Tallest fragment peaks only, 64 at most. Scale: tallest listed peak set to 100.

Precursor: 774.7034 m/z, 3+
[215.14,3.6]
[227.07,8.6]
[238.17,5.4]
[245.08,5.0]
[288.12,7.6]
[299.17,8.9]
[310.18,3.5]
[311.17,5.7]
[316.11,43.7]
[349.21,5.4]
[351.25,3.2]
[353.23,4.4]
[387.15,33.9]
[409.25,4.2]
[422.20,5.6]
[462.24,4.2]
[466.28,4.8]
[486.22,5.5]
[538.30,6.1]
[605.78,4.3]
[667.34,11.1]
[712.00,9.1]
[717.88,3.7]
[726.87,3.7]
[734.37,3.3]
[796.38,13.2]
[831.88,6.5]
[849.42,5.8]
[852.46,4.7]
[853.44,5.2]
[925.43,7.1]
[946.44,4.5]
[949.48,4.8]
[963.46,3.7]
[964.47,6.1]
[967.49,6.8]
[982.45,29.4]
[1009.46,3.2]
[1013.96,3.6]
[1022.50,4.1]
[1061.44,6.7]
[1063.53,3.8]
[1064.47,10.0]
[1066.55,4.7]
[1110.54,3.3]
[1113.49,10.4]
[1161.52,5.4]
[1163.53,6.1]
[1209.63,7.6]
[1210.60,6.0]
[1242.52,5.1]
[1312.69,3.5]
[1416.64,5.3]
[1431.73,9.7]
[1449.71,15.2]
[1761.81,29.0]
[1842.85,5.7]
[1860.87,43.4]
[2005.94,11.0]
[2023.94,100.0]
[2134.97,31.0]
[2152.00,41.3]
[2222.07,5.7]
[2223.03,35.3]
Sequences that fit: {"VAQYVVR[+6.0201]EEEMGEEEEVER[+6.0201]": "99%"}
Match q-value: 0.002
Annotated peaks:
[215.14,3.6] "?"
[227.07,8.6] "?"
[238.17,5.4] "?"
[245.08,5.0] "?"
[288.12,7.6] "?"
[299.17,8.9] "b3"
[310.18,3.5] "y2"
[311.17,5.7] "?"
[316.11,43.7] "internal GEE"
[349.21,5.4] "?"
[351.25,3.2] "?"
[353.23,4.4] "?"
[387.15,33.9] "?"
[409.25,4.2] "y3"
[422.20,5.6] "?"
[462.24,4.2] "b4"
[466.28,4.8] "?"
[486.22,5.5] "?"
[538.30,6.1] "y4"
[605.78,4.3] "?"
[667.34,11.1] "y5"
[712.00,9.1] "?"
[717.88,3.7] "?"
[726.87,3.7] "?"
[734.37,3.3] "?"
[796.38,13.2] "y6"
[831.88,6.5] "y13(2+)"
[849.42,5.8] "?"
[852.46,4.7] "?"
[853.44,5.2] "?"
[925.43,7.1] "y7"
[946.44,4.5] "?"
[949.48,4.8] "?"
[963.46,3.7] "?"
[964.47,6.1] "?"
[967.49,6.8] "?"
[982.45,29.4] "y8"
[1009.46,3.2] "?"
[1013.96,3.6] "?"
[1022.50,4.1] "?"
[1061.44,6.7] "?"
[1063.53,3.8] "?"
[1064.47,10.0] "?"
[1066.55,4.7] "?"
[1110.54,3.3] "?"
[1113.49,10.4] "y9"
[1161.52,5.4] "?"
[1163.53,6.1] "?"
[1209.63,7.6] "b10"
[1210.60,6.0] "?"
[1242.52,5.1] "y10"
[1312.69,3.5] "?"
[1416.64,5.3] "?"
[1431.73,9.7] "?"
[1449.71,15.2] "?"
[1761.81,29.0] "y14"
[1842.85,5.7] "y15-18"
[1860.87,43.4] "y15"
[2005.94,11.0] "y16-18"
[2023.94,100.0] "y16"
[2134.97,31.0] "y17-17"
[2152.00,41.3] "y17"
[2222.07,5.7] "?"
[2223.03,35.3] "y18"

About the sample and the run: Organism(s): Homo sapiens. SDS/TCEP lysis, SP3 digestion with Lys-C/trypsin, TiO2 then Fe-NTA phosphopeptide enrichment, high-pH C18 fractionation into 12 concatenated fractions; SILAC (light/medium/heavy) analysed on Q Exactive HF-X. Digestion: trypsin. Instrument = Q Exactive HF-X. Fragments with a clear isotope pattern were recalculated as singly charged ions.